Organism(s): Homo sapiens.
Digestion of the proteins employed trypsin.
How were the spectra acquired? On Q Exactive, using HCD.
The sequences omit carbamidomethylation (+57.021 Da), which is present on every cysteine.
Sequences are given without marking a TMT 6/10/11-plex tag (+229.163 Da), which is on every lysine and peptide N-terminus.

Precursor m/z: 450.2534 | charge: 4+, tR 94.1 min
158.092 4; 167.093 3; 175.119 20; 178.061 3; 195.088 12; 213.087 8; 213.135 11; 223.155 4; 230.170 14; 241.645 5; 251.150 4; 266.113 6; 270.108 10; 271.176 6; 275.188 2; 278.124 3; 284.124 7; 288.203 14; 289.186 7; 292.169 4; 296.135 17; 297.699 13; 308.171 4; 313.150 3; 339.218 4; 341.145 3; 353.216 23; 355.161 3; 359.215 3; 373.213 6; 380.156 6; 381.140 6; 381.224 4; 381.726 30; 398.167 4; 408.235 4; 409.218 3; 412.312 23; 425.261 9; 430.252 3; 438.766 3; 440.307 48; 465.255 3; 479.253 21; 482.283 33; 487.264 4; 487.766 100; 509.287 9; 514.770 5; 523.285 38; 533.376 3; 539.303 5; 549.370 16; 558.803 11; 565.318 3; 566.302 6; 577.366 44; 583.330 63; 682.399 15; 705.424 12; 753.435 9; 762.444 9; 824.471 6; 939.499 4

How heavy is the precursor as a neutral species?
Applying (m/z − 1.00728) × 4 yields 1796.984 Da.

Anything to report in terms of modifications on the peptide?
Negative.

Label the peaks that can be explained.
158.092  y1-NH3+
167.093  int GH-CO
175.119  y1+
195.088  int GH
213.087  int PD
213.135  y3++
223.155  int IH-CO
230.170  whole tag
241.645  y4++
251.150  int IH
270.108  int GPD
271.176  y2-NH3+
278.124  int TGH-H2O
284.124  int PDA
288.203  y2+
289.186  b3++
292.169  y5++
296.135  int TGH
308.171  int GHI
341.145  int GPDA
353.216  b4++
355.161  int PDAA
373.213  b5-NH3++
381.726  b5++
398.167  int QGPD
408.235  y3-NH3+
409.218  int TGHI
412.312  a2+
425.261  y3+
430.252  b6++
440.307  b2+
465.255  y4-NH3+
479.253  b7-NH3++
482.283  y4+
487.766  b7++
514.770  b8-NH3++
523.285  b8++
549.370  a3+
558.803  b9++
565.318  y5-H2O+
566.302  y5-NH3+
577.366  b3+
583.330  y5+
682.399  y6+
705.424  b4+
753.435  y7+
762.444  b5+
824.471  y8+
939.499  y9+

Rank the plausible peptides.
PIHQGPDAAVTGHIR
Conf.: 99%